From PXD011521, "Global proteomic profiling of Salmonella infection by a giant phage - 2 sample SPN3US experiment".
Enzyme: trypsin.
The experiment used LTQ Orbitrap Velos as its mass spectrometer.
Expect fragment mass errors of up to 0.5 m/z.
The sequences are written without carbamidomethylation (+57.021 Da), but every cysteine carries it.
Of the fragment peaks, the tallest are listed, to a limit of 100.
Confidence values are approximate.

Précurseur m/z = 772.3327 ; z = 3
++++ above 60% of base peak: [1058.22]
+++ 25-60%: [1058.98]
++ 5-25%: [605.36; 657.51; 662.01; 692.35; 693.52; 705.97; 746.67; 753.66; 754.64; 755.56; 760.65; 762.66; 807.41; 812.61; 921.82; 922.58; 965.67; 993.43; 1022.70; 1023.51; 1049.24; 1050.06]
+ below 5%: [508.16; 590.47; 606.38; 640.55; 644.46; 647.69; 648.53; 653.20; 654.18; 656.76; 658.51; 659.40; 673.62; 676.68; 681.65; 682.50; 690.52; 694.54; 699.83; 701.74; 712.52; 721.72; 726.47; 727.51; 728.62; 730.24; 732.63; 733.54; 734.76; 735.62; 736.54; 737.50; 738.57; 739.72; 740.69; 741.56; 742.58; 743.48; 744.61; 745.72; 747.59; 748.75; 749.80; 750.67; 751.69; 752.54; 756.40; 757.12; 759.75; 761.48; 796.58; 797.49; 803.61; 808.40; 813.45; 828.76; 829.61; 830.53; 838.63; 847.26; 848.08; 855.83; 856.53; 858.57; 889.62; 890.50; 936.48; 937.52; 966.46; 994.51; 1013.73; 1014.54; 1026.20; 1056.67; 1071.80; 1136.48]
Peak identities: 605.36 (y4) | 692.35 (y5) | 807.41 (y6) | 936.48 (y7) | 993.43 (y8) | 760.65 (y12^2) | 965.67 (y15^2) | 1022.70 (y16^2) | 1058.22 (y17^2) | 1136.48 (b10) | 662.01 (b11^2) | 1049.24 (y17-H2O^2) | 606.38 (y4 isotope) | 693.52 (y5 isotope) | 808.40 (y6 isotope) | 937.52 (y7 isotope) | 994.51 (y8 isotope)
Candidates, best first: {"TVANSWHPENWGEDSPWM(+15.99)R": 0.99}
Mods: oxidation on M18; Error: -4.3 ppm; Explained intensity: 43%; Observed mass: 2313.976 Da; Order not shown by the fragments: T1-V2, S5-H7, P8-N10, P16-R19